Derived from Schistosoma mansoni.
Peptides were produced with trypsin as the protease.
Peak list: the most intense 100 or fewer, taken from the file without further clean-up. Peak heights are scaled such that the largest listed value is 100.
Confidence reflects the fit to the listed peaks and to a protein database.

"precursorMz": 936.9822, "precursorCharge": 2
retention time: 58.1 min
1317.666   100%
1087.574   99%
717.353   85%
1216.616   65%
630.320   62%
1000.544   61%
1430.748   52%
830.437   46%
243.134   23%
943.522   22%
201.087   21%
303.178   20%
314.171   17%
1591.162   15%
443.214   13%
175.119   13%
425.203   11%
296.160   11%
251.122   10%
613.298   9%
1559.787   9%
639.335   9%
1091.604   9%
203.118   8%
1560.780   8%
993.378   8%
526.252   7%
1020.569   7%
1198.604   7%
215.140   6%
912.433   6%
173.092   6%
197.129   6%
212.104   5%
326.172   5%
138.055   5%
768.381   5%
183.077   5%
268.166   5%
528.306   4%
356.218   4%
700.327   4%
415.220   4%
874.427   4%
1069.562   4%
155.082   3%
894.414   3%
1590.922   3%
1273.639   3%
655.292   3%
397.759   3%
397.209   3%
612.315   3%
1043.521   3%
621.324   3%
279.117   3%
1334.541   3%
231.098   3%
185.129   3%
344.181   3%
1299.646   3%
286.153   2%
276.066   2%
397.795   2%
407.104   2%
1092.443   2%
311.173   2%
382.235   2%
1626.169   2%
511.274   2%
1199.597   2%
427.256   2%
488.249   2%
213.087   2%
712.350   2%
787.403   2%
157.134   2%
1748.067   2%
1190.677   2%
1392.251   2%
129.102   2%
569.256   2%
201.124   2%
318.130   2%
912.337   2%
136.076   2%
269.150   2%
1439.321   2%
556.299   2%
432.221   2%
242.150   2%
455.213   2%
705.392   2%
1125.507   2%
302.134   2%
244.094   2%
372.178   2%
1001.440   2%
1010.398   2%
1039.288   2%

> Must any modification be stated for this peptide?
No, none.

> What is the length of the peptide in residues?
It has 17 residues.

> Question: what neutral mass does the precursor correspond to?
Neutral mass = 2 × (m/z − 1.00728) = 1871.950 Da.

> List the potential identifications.
1. EALELTESGLLSPTEQR - secure, 99%

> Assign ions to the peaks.
int. AL-CO 157.134
a(2) 173.092
y(1) 175.119
b(2)-H2O 183.077
int. AL 185.129
int. LT-H2O 197.129
b(2) 201.087
int. LS 201.124
int. TE-H2O 213.087
int. LT 215.140
int. TE 231.098
int. LE 243.134
y(2)-NH3 286.153
b(3)-H2O 296.160
y(2) 303.178
b(3) 314.171
int. TES 318.130
int. ELT-H2O 326.172
int. ELT 344.181
int. LEL 356.218
a(4) 415.220
b(4)-H2O 425.203
int. ALEL 427.256
y(3) 432.221
b(4) 443.214
a(5) 528.306
b(5) 556.299
y(5)-H2O 612.315
y(5)-NH3 613.298
y(5) 630.320
b(6)-H2O 639.335
y(6)-NH3 700.327
y(6) 717.353
b(7)-H2O 768.381
y(7) 830.437
b(9)-H2O 912.433
y(8) 943.522
y(9) 1000.544
b(10) 1043.521
y(10)-H2O 1069.562
y(10) 1087.574
y(11)-H2O 1198.604
y(11)-H2O 13C 1199.597
y(11) 1216.616
y(12)-H2O 1299.646
y(12) 1317.666
y(13) 1430.748
y(14) 1559.787
y(14) 13C 1560.780

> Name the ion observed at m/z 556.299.
What appears at m/z 556.299 is b(5), namely the first 5 residues (EALEL), charge 1+.

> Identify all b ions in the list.
b2, b3, b4, b5 and b10.

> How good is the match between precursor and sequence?
The expected m/z is 936.9811, making the error +1.2 ppm.

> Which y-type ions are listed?
y1, y2, y3, y5, y6, y7, y8, y9, y10, y11, y12, y13 and y14.